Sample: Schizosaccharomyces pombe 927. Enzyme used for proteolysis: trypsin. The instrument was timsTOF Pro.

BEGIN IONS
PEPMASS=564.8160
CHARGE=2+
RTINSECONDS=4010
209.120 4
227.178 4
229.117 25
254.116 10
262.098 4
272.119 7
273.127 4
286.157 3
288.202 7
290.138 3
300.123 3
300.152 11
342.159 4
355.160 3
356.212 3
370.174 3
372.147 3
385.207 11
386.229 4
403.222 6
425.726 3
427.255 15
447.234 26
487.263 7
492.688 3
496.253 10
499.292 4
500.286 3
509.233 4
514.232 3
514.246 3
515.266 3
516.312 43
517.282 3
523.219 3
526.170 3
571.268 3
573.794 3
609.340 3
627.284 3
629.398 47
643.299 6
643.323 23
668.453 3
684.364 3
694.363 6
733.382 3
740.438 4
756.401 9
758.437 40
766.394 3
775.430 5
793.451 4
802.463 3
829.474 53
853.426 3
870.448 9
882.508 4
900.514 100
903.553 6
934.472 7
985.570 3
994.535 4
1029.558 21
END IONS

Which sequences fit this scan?
VEAAELLIDR - high

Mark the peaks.
229.117: b2, 300.152: b3, 385.207: internal AAEL, 427.255: internal AELL, 499.292: y4-NH3, 516.312: y4, 629.398: y5, 740.438: y6-H2O, 758.437: y6, 829.474: y7, 882.508: y8-H2O, 900.514: y8, 1029.558: y9

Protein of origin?
Protein transport protein sec23-1 (sec231, O74873), residues 685 to 694.